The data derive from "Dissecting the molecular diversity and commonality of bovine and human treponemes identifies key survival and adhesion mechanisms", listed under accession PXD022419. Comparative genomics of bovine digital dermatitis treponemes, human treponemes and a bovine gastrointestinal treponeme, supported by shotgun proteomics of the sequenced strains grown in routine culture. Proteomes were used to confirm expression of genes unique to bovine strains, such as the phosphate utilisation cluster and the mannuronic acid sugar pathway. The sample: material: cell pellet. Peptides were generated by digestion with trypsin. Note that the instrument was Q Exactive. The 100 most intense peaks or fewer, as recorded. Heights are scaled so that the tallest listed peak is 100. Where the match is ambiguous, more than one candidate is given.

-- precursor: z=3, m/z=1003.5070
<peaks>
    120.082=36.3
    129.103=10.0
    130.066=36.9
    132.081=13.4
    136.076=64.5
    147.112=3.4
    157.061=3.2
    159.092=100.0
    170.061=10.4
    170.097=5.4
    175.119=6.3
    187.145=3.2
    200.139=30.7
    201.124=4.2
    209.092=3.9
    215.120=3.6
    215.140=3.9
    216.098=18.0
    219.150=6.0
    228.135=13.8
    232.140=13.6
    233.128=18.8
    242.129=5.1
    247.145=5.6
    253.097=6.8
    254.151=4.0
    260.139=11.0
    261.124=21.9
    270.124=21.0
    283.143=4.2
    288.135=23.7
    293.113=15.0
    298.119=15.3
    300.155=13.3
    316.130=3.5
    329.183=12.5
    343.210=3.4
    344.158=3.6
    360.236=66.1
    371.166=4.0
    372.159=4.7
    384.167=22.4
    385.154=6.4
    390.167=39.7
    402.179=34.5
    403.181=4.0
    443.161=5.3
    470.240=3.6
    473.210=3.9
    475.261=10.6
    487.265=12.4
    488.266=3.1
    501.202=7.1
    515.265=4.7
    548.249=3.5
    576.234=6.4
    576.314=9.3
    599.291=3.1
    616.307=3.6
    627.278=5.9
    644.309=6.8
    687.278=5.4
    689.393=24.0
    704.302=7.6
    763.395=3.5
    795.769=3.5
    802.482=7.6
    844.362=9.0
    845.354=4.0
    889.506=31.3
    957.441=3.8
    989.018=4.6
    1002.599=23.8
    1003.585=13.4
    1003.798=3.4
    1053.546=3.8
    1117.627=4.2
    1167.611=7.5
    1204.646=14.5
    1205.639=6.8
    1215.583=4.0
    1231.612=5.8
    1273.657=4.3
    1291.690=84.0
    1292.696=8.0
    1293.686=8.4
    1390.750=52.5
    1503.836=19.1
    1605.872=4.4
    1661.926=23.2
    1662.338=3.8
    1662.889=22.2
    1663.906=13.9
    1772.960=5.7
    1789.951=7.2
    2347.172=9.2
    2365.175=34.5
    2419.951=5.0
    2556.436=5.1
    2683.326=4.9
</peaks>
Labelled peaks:
  175.12 y1 +R
  232.14 y2 +G
  360.24 y3 +K
  475.26 y4 +D
  576.31 y5 +T
  689.39 y6 +L
  802.48 y7 +I
  889.51 y8 +S
  1117.63 y10 +DL
  1204.65 y11 +S
  1291.69 y12 +S
  1390.75 y13 +V
  1503.84 y14 +L
  1661.93 y16 +GT
  1789.95 y17 +Q
  2365.18 y21
  288.14 b2 +WT
  402.18 b3 +N
  515.27 b4 +I
  644.31 b5 +E
  343.21 y3-NH3
  1273.66 y12-H2O
  1772.96 y17-NH3
  2347.17 y21-H2O
  270.12 b2-H2O
  384.17 b3-H2O
  385.15 b3-NH3
  627.28 b5-NH3
  260.14 a2
  487.27 a4
  616.31 a5
  187.15 int TL-CO
  200.14 int NI-CO
  201.12 int LS
  215.14 int TL
  216.10 int TN
  228.14 int NI
  233.13 int PY-CO
  261.12 int PY
  293.11 int YE
  298.12 int EW-H2O
  316.13 int EW
  329.18 int TNI
  372.16 int EPY-H2O
  390.17 int EPY
  403.18 int SSDL
  704.30 int PYEWQ
  136.08 imm Y
  159.09 imm W
  488.27 a4 isotope
  1205.64 y11 isotope
  1292.70 y12 isotope
First choice: WTNIEPYEWQGTLVSSDLSILTDKGR [99%]
PTMs: none
Formula: C135H206N34O44
Mass error: +2.1 ppm
Matched intensity: 72%
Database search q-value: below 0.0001
Residues the ladder does not order: W1-T2, P6-W9, G11-T12, D17-L18